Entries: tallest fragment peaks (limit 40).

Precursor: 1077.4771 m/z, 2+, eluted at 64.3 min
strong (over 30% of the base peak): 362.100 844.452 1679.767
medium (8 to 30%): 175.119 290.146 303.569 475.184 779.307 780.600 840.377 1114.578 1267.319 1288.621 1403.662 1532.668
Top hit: DDMIFEDC[+71.0371]GNVPSELKDR - probable, 90%
Modified residues: propionamide on C8
Molecular formula: C89H140N24O34S2
Calculated mass: 2152.9405 Da
Explained intensity: 82%
Bonds covered: 8 of 17
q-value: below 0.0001
Protein: Sodium/potassium-transporting ATPase subunit beta (ATP1B1, G3MWR4)
Protein positions: 119-136
Protein's organism: Bos taurus
Measured neutral mass: 2152.940 Da
Fragment matches: y1 +R 175.119 | y2 +D 290.146 | y7 844.452 | y10 +GNV 1114.578 | y11 +C[+71.0371] 1288.621 | y12 +D 1403.662 | y14 +FE 1679.767 | y14 2+ 840.377 | b3 +DDM 362.100 | b4 +I 475.184

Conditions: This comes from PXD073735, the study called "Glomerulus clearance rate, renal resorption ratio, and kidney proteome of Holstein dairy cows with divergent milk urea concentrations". Sample source (organism): Bos taurus. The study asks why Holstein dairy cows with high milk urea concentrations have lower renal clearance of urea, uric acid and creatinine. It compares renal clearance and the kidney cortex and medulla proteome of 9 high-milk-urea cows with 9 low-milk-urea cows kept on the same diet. The sample: strain: German Holstein; material: kidney cortex and medulla; medium: total mixed ration, 15% crude protein. The protease here was trypsin. MS instrument: Q Exactive HF.